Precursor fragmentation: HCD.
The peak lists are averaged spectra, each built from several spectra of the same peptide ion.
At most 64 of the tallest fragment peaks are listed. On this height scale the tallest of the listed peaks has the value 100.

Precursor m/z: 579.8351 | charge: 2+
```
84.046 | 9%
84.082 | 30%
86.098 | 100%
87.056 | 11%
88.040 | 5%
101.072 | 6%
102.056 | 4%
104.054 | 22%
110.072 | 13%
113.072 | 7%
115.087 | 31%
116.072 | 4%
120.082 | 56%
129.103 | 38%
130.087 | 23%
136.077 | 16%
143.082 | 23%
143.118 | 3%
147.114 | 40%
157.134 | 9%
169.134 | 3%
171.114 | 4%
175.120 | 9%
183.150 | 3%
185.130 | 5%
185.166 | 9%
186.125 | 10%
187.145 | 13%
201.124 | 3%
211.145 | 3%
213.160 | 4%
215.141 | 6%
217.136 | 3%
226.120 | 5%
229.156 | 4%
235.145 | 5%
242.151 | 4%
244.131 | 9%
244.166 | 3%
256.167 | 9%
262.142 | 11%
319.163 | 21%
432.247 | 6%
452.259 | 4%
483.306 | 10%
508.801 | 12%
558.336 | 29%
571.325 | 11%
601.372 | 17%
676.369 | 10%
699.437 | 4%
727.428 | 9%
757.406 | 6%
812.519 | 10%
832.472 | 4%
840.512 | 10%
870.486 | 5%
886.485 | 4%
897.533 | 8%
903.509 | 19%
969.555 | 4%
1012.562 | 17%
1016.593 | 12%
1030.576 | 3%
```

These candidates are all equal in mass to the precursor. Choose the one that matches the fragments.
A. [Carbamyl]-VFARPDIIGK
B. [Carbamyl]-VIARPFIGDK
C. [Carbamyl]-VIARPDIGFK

Pick B, [Carbamyl]-VIARPFIGDK. Matching b and y ions: 5 for A, 17 for B and 11 for C.

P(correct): 0.99
Matched peaks: 147.114 y1 | 262.142 y2 | 319.163 y3 | 432.247 y4 | 676.369 y6 | 832.472 y7 | 903.509 y8 | 452.259 y8(2+) | 1016.593 y9 | 508.801 y9(2+) | 143.082 b1 | 256.167 b2 | 483.306 b4 | 727.428 b6 | 840.512 b7 | 897.533 b8 | 1012.562 b9 | 129.103 y1-H2O | 130.087 y1-NH3 | 244.131 y2-H2O | 886.485 y8-NH3 | 115.087 a1 | 699.437 a6 | 812.519 a7 | 571.325 prec-NH3(2+) | 143.118 int(IG-CO) | 157.134 int(IA-CO) | 171.114 int(IG) | 185.130 int(IA) | 84.082 imm(K-NH3) | 86.098 imm(L/I) | 88.040 imm(D) | 120.082 imm(F)